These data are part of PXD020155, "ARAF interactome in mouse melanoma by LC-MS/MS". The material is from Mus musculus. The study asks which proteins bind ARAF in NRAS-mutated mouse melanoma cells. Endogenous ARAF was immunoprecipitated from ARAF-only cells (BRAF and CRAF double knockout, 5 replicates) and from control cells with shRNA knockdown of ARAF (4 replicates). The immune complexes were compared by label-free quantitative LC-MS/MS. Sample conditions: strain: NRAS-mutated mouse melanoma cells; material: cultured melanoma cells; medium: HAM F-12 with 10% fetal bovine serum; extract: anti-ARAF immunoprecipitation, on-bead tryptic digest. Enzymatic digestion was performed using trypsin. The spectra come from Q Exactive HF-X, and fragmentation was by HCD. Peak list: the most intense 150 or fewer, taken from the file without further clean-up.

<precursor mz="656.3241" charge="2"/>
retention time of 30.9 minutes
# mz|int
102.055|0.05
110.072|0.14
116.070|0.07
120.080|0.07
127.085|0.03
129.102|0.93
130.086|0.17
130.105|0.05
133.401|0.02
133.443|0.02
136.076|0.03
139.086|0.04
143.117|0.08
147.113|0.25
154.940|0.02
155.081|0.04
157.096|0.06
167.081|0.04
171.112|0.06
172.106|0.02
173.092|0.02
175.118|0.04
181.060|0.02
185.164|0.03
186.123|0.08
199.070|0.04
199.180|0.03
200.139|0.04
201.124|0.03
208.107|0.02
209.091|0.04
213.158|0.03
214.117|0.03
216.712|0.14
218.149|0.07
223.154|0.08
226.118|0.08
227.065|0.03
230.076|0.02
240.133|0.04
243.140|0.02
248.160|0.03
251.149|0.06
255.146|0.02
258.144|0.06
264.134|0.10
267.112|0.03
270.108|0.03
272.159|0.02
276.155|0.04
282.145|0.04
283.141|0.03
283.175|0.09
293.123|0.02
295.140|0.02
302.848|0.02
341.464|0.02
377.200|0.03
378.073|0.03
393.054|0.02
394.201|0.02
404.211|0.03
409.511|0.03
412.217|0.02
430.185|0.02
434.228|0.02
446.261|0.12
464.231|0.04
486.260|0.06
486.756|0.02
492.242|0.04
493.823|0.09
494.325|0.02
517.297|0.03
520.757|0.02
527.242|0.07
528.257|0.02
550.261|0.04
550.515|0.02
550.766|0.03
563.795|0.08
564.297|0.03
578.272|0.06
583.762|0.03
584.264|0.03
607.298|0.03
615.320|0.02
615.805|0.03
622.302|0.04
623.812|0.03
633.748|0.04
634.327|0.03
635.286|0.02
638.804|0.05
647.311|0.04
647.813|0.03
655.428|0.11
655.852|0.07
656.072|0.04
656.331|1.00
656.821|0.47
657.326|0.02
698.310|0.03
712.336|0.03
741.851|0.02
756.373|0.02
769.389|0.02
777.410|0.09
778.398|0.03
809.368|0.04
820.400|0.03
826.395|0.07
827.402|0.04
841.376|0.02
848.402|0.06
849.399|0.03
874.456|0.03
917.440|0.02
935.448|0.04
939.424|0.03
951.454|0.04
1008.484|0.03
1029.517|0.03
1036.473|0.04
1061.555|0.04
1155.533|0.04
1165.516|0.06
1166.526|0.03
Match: GVGFARMESTEK
Probability correct: 99%
Competing matches: nothing close
Calculated monoisotopic mass: 1310.6289 Da
Intensity explained: 31%
Bonds covered: 7 of 11
Neutral mass: 1310.634 Da
Fragment matches:
102.055,immonium E
120.080,immonium F
129.102,a2
130.086,y1-NH3
130.105,a2 iso1
139.086,b2-H2O
147.113,y1
157.096,b2
186.123,a3
214.117,b3
258.144,y2-H2O
276.155,y2
377.200,y3
464.231,y4
578.272,y10 2+
647.311,p-H2O 2+
647.813,p-H2O 2+ iso1
848.402,b8
849.399,b8 iso1
917.440,b9-H2O
935.448,b9
951.454,y8
1008.484,a10
1036.473,b10
1155.533,y10
1165.516,b11
1166.526,b11 iso1